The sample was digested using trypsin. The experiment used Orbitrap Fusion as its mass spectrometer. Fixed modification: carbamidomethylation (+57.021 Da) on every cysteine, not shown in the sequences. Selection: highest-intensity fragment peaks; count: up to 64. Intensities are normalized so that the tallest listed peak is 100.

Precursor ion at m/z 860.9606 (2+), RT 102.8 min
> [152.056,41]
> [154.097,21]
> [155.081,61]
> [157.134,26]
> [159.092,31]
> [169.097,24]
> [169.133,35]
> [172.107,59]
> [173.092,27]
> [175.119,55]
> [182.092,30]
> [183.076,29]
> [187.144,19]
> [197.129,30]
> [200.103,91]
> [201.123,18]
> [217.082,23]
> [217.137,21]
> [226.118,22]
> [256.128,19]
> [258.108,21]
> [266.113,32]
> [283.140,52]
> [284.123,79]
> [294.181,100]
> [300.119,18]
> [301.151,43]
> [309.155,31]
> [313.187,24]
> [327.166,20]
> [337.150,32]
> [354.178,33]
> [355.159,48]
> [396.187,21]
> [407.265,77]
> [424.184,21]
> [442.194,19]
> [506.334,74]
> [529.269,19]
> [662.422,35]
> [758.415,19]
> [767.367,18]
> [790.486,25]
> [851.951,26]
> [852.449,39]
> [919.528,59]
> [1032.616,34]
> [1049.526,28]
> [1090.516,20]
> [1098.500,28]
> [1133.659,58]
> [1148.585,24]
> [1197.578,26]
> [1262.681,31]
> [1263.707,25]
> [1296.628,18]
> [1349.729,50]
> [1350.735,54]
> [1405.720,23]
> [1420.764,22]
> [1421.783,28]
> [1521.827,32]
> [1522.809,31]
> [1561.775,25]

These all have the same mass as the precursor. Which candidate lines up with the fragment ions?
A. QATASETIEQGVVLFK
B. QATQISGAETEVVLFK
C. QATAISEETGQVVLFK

A, peptide QATASETIEQGVVLFK. Match counts for b and y ions: 14 for A, 7 for B and 9 for C.

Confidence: high
Labelled peaks:
- y2, 294.181
- y3, 407.265
- y4, 506.334
- y6, 662.422
- y7, 790.486
- y8, 919.528
- y9, 1032.616
- y10, 1133.659
- y11, 1262.681
- y12, 1349.729
- y13, 1420.764
- y14, 1521.827
- b2, 200.103
- b3, 301.151
- b2-H2O, 182.092
- b2-NH3, 183.076
- b3-H2O, 283.140
- b3-NH3, 284.123
- b4-H2O, 354.178
- b4-NH3, 355.159
- b5-NH3, 442.194
- b11-H2O, 1098.500
- b12-H2O, 1197.578
- b13-H2O, 1296.628
- a2, 172.107
- prec-H2O(2+), 851.951
- prec-NH3(2+), 852.449
- int AT-H2O, 155.081
- int AT, 173.092
- int SE, 217.082
- int EQ, 258.108
- y12+i, 1350.735